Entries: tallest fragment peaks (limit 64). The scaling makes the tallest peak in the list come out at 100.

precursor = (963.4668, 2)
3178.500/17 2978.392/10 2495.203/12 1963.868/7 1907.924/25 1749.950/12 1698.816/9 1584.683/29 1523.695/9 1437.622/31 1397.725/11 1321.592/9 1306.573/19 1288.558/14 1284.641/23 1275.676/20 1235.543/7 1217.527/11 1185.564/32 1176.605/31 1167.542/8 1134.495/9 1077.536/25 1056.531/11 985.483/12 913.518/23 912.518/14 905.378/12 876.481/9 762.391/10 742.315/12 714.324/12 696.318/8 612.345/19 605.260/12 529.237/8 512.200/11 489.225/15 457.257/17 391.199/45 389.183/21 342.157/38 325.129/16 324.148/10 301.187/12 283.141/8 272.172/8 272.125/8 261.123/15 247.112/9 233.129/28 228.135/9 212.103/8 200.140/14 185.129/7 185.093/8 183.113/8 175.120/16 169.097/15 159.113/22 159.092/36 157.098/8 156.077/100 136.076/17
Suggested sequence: QVDGELVEAAEAFGTHPR
Confidence in the match: high, 90%
Monoisotopic mass: 1924.9279 Da; Precursor mass error: -4.6 ppm; Bond coverage: 8 of 17; Source protein: Glycine betaine transport system permease protein OpuAB (opuAB2, A0ABY3Z9T1); Location: 174-191; Taxon: Streptomyces rimosus
What each peak is: {"y1": 175.120, "y2": 272.172, "y9": 985.483, "y10": 1056.531, "y11": 1185.564, "y12": 1284.641, "y13": 1397.725, "y16": 1698.816, "b2": 228.135, "y11-H2O": 1167.542, "b5-NH3": 512.200, "a2": 200.140}

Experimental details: Taxon: Streptomyces rimosus subsp. rimosus. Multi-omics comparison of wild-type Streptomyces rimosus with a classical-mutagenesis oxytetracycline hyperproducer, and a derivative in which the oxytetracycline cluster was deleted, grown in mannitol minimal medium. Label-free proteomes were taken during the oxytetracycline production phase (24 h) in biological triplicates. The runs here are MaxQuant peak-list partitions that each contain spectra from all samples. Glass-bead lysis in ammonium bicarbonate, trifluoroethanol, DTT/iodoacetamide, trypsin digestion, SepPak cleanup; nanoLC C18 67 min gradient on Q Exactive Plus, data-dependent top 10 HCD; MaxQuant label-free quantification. Experimental condition: material: cells. The peptides result from digestion with trypsin. The software merged each recognised isotope cluster into one peak at charge 1.